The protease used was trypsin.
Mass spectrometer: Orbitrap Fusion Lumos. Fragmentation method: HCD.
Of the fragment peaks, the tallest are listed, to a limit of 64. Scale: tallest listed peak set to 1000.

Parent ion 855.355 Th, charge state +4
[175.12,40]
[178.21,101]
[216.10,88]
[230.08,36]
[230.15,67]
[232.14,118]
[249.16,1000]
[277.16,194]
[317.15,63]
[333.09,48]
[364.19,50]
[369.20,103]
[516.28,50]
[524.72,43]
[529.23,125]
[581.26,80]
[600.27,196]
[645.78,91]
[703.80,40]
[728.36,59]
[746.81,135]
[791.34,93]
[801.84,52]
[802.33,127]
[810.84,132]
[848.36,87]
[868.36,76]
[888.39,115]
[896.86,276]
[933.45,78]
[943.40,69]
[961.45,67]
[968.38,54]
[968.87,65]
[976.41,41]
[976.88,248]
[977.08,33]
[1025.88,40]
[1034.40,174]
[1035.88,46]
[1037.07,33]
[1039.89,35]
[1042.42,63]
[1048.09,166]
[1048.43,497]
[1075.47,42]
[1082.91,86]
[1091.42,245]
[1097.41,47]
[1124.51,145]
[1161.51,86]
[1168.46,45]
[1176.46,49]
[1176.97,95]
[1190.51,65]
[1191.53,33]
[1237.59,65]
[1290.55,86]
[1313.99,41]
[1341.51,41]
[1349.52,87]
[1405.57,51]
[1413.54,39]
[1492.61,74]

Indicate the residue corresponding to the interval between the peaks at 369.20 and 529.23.
They sit 160.03 apart, and that matches cysteine (C) with carbamidomethylation (residue mass 160.03).

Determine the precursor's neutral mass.
That works out to 3417.391 Da: (m/z − 1.00728) × 4.

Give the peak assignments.
- 175.12: y1
- 232.14: y2
- 369.20: y3
- 529.23: y4
- 600.27: y5
- 728.36: y6
- 888.39: y7
- 1048.43: y8
- 524.72: y8²⁺
- 1161.51: y9
- 581.26: y9²⁺
- 1290.55: y10
- 645.78: y10²⁺
- 1405.57: y11
- 1492.61: y12
- 746.81: y12²⁺
- 810.84: y13²⁺
- 868.36: y14²⁺
- 896.86: y15²⁺
- 976.88: y16²⁺
- 1034.40: y17²⁺
- 1091.42: y18²⁺
- 1176.46: y20²⁺
- 1313.99: y22²⁺
- 1349.52: y23²⁺
- 976.41: y25³⁺
- 1048.09: y27³⁺
- 277.16: b2
- 364.19: b3
- 1124.51: b10
- 1237.59: b11
- 801.84: y13-H2O²⁺
- 802.33: y13-NH3²⁺
- 968.38: y16-NH3²⁺
- 1025.88: y17-NH3²⁺
- 1082.91: y18-NH3²⁺
- 249.16: a2
- 216.10: internal-SQ
- 230.08: internal-ND
- 230.15: internal-TK
- 317.15: internal-SQT
- 333.09: internal-C(cam)DG
- 1176.97: y20²⁺ M+1

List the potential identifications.
YISQTKAC(cam)DGINDC(cam)GDQSDELC(cam)C(cam)KAC(cam)HGR (almost certain)

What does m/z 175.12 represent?
For m/z 175.12, the assignment is y1: the last residue (R), charge 1+.

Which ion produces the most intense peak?
The peak at m/z 249.16 comes from a2, that is, the first 2 residues (YI), charge 1+, minus CO.

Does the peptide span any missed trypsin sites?
Missed cleavage count: 2; located after K6 and K24.

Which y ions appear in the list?
y1, y2, y3, y4, y5, y6, y7, y8, y9, y10, y11, y12, y13, y14, y15, y16, y17, y18, y20, y22, y23, y25 and y27.